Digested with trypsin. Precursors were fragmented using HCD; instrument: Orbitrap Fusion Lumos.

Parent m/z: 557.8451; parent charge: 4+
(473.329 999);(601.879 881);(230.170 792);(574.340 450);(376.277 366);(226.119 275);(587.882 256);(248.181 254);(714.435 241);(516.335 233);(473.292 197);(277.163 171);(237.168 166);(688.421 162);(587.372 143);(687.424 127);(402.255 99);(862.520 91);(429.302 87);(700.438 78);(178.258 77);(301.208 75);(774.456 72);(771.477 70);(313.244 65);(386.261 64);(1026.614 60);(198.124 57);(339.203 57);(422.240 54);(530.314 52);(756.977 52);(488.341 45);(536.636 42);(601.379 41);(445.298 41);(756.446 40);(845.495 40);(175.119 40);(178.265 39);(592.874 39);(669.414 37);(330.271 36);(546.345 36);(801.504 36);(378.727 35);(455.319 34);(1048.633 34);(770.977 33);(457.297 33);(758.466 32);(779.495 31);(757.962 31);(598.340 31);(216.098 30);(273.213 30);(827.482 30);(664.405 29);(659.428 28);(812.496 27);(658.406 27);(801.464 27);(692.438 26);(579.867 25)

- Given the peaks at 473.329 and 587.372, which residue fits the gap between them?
  The gap amounts to 114.043; the matching residue is asparagine (N) at residue mass 114.043.

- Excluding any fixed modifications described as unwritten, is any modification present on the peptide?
  Yes, this peptide has a TMT 6/10/11-plex tag on the N-terminus, a TMT 6/10/11-plex tag on K8 and a TMT 6/10/11-plex tag on K15.

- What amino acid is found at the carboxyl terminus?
  Lysine [K].

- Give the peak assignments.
  473.329 y2, 601.879 b8^2, 230.170 cleaved tag, 574.340 b4, 376.277 y1, 226.119 int PQ, 714.435 b10^2, 516.335 int SAK(tmt), 473.292 b3, 237.168 y2^2, 688.421 y4, 587.372 y3, 687.424 b5, 402.255 b2, 429.302 int AK(tmt), 301.208 b1, 774.456 b6, 771.477 y10^2, 1026.614 y7, 198.124 int PQ-28, 339.203 int PQI, 445.298 a3, 756.446 b6-18, 845.495 b7, 592.874 b8-18^2, 669.414 b5-18, 546.345 a4, 801.504 y5, 455.319 y2-18, 770.977 b11^2, 216.098 int TN, 273.213 a1, 827.482 b7-18, 659.428 a5, 812.496 b12-18^2, 692.438 y8^2

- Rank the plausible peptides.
    (tmt)-ATATISAK(tmt)PQITNPK(tmt) [99%]

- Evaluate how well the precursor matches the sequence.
  The calculated value is m/z 557.8450, and the resulting error is +0.2 ppm.